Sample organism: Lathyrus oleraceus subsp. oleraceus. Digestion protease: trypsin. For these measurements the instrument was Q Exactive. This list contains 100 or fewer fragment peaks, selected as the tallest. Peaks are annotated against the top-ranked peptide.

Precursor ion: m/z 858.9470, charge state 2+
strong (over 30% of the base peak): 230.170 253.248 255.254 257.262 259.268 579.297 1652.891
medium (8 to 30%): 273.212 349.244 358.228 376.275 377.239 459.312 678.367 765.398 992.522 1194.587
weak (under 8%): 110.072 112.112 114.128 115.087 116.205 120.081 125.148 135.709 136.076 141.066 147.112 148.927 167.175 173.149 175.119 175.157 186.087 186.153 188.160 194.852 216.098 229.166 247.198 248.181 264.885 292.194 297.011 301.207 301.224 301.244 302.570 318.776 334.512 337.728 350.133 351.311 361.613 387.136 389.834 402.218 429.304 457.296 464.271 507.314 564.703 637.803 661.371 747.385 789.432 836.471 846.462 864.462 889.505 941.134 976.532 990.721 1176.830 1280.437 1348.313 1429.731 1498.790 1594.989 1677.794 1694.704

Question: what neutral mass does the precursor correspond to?
Take the m/z, subtract 1.00728, multiply what remains by 2, and you get 1715.879 Da.

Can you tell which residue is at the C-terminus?
K (lysine).

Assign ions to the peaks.
y1 376.275; b1 377.239; b2 464.271; b3 579.297; b4 678.367; b5 765.398; b6 864.462; b7 992.522; b9 1194.587; y2-CH4SO 459.312; y4-CH4SO 661.371; y5-CH4SO 789.432; b5-H2O 747.385; b6-H2O 846.462; a1 349.244; a6 836.471; imm(F) 120.081; tag ion 230.170

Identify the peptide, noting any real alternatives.
[TMT6plex]-FSDVSVQSDM[Oxidation]K[TMT6plex]
ID confidence: confident

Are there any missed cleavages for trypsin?
None were missed.

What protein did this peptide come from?
Heat shock cognate 70 kDa protein 2 (KIW84_075943, A0A9D4VXS2, Pisum sativum), residues 81 to 91.

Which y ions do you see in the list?
y1.